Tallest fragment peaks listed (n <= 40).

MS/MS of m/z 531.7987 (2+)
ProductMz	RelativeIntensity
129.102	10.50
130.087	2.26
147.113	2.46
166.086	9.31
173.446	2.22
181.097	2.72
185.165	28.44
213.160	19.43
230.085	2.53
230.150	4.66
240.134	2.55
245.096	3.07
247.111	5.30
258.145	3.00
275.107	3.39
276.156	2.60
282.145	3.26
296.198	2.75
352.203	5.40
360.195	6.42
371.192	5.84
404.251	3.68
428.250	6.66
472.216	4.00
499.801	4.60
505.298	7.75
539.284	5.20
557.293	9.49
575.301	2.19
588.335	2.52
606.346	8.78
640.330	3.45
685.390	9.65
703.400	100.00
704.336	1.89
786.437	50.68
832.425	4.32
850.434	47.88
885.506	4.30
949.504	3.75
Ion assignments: 703.400 y6, 786.437 y7-CH4SO, 850.434 y7, 185.165 a2, 213.160 b2, 129.102 y1-H2O, 685.390 y6-H2O, 557.293 int PTTKE, 606.346 y5, 505.298 y4, 428.250 int PTTK, 360.195 b3, 352.203 y6++, 247.111 int VM[Oxidation], 230.150 int TK, 499.801 precursor-CH4SO++, 832.425 y7-H2O, 885.506 y8-CH4SO, 949.504 y8, 404.251 y3, 245.096 int M[Oxidation]P, 258.145 y2-H2O, 296.198 b3-CH4SO, 276.156 y2, 588.335 y5-H2O, 147.113 y1, 130.087 y1-NH3
Proposed sequence: IVM[Oxidation]PTTKEK
Confidence: almost certain
Formula: C46H83N11O15S
Monoisotopic mass: 1061.5791 Da
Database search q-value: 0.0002
From protein: Isoleucine--tRNA ligase, mitochondrial (IARS2, Q9NSE4)
Species: Homo sapiens
Order taken from the database: none

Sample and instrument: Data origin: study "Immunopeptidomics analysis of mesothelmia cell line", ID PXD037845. In terms of species, the sample is from Homo sapiens. No protease step here; the peptides were measured undigested. What were the spectra measured on? Orbitrap Fusion.